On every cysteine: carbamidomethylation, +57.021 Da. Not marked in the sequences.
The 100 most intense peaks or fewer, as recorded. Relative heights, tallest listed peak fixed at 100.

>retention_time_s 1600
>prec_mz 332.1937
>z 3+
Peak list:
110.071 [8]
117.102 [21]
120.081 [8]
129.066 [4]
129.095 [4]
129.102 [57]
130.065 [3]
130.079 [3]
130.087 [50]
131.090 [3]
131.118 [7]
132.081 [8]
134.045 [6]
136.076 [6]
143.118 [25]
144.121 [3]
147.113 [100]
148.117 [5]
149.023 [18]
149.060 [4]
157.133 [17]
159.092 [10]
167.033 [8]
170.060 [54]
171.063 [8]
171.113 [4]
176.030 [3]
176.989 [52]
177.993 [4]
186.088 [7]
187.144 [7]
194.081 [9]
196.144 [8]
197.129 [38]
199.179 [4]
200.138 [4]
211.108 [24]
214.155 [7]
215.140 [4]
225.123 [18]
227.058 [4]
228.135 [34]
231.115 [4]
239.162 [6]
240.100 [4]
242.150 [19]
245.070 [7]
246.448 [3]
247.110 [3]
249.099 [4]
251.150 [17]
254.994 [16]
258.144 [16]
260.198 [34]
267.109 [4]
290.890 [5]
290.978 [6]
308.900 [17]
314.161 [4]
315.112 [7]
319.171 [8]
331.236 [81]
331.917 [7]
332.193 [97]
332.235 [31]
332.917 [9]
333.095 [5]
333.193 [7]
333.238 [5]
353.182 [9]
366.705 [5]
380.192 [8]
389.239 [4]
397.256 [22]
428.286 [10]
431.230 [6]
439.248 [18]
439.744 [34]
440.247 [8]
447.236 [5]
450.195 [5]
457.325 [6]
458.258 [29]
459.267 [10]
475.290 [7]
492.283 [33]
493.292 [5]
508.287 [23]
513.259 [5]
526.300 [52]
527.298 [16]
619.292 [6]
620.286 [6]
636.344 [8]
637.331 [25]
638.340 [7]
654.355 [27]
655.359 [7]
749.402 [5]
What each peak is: 110.071 (H immonium), 129.102 (y1-H2O), 130.087 (y1-NH3), 131.090 (y1-NH3 13C), 147.113 (y1), 148.117 (y1 13C), 200.138 (a2), 211.108 (b2-NH3), 228.135 (b2), 260.198 (y2), 319.171 (y5-NH3(2+)), 332.193 (parent(3+)), 380.192 (int. EHL), 397.256 (y3), 439.248 (y7-H2O(2+)), 439.744 (y7-NH3(2+)), 440.247 (y7-NH3(2+) 13C), 508.287 (y4-H2O), 526.300 (y4), 527.298 (y4 13C), 636.344 (y5-H2O), 637.331 (y5-NH3), 638.340 (y5-NH3 13C), 654.355 (y5), 655.359 (y5 13C)
Best hit: VQLQEHLK
Confidence in the match: confident, 99%
Formula: C44H75N13O13
Theoretical neutral mass: 993.5607 Da
Bonds covered: 6 of 7
Source protein: Metaxin-3 (MTX3, Q5HYI7)
Position in protein: 217-224
Measured neutral mass: 993.559 Da

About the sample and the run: Species of origin: Homo sapiens. Enzymatic digestion was performed using trypsin. Precursor fragmentation: HCD.